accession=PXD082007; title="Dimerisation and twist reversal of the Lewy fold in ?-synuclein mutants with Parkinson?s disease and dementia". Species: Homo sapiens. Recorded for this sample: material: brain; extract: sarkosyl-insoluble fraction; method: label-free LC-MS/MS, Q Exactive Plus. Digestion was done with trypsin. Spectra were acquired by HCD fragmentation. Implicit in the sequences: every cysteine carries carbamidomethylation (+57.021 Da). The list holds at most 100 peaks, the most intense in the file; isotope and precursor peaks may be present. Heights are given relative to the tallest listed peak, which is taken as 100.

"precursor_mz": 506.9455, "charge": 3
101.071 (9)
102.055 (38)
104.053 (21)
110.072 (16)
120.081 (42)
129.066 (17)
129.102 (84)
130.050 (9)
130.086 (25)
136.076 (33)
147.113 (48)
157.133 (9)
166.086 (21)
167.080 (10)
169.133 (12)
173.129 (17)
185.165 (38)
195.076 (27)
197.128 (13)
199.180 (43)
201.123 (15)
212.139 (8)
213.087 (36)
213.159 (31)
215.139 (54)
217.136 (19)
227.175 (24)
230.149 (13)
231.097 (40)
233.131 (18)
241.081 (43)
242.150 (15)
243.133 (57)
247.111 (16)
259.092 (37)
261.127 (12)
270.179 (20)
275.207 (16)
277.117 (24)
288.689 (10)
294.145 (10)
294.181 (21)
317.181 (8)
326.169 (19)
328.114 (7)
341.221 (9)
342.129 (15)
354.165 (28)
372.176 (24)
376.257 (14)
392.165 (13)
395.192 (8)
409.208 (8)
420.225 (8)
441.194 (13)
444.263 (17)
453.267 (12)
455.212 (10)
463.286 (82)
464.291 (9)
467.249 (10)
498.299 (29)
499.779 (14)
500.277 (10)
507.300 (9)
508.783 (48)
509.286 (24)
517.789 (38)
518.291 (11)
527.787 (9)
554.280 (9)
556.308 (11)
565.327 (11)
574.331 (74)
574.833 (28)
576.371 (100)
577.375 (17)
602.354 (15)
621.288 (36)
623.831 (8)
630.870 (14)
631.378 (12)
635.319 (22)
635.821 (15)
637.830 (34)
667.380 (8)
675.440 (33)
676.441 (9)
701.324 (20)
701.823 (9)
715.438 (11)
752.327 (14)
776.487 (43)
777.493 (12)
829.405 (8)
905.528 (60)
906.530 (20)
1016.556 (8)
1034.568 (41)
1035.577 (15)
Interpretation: EEILEETVISTKK - high, 99%
Mods: none | Molecular formula: C66H115N15O25 | Mass error: -2.8 ppm | Explained intensity: 63% | Bonds covered: 11 of 12 | Species: Homo sapiens | Observed mass: 1517.815 Da | Cleavage: one end was not made by the enzyme
Peak labels:
147.113 → y1
275.207 → y2
376.257 → y3
463.286 → y4
576.371 → y5
288.689 → y5 2+
675.440 → y6
776.487 → y7
905.528 → y8
453.267 → y8 2+
1034.568 → y9
517.789 → y9 2+
574.331 → y10 2+
630.870 → y11 2+
259.092 → b2
372.176 → b3
129.102 → y1-H2O
130.086 → y1-NH3
444.263 → y8-H2O 2+
1016.556 → y9-H2O
508.783 → y9-H2O 2+
565.327 → y10-H2O 2+
241.081 → b2-H2O
354.165 → b3-H2O
467.249 → b4-H2O
102.055 → a1
231.097 → a2
173.129 → internal-TV-CO
185.165 → internal-VI-CO
199.180 → internal-IL-CO
201.123 → internal-TV
212.139 → internal-TK-H2O
213.159 → internal-VI
215.139 → internal-EI-CO
227.175 → internal-IL
230.149 → internal-TK
243.133 → internal-EI
317.181 → internal-STK
464.291 → y4 M+1
509.286 → y9-H2O 2+ M+1
518.291 → y9 2+ M+1
574.833 → y10 2+ M+1
577.375 → y5 M+1
676.441 → y6 M+1
777.493 → y7 M+1
906.530 → y8 M+1
1035.577 → y9 M+1